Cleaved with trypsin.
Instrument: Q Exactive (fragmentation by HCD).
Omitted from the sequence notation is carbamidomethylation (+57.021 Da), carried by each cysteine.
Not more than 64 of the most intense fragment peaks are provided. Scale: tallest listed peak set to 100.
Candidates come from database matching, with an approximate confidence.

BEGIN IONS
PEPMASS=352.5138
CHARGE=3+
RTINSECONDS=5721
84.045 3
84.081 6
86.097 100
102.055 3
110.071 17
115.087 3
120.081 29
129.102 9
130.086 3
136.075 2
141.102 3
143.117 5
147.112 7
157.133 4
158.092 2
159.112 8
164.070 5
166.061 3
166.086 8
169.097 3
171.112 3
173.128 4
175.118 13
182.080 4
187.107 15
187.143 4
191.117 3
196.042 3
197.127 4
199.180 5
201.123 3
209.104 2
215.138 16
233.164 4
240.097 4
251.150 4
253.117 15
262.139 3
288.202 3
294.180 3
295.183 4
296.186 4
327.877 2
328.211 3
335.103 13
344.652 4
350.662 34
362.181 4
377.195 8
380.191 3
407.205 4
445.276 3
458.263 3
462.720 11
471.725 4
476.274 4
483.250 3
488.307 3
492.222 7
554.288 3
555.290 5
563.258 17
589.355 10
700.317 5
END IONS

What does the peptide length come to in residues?
It has 9 residues.

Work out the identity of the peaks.
y1 +R (175.118), y3 +AM (377.195), y4 +D (492.222), y5 +A (563.258), y6 +H (700.317), y6++ (350.662), y7++ +I (407.205), y8++ +E (471.725), y1-NH3 (158.092), y8-H2O++ (462.720), a2 (215.138), HA internal (209.104), IH internal (251.150), EIH-H2O internal (362.181), EIH internal (380.191), immonium E-H2O (84.045), immonium L/I (86.097), immonium E (102.055), immonium H (110.071)

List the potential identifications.
LEIHADAMR (confident, 99%)

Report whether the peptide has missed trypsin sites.
It has none.

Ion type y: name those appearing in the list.
y1, y3, y4, y5, y6, y7 and y8.

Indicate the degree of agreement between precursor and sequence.
Calculated m/z 352.5149 implies an error of -3.2 ppm.